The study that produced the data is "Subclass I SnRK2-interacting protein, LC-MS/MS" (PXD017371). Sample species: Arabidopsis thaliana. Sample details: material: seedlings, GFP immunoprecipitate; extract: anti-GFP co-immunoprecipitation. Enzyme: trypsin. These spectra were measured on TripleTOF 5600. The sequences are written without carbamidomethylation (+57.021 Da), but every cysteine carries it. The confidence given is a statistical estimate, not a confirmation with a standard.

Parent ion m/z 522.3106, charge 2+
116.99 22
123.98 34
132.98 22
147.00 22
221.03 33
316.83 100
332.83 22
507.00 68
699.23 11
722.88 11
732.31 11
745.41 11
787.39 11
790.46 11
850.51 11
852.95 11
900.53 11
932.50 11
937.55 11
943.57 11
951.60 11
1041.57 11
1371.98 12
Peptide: none found
Observed mass: 1042.607 Da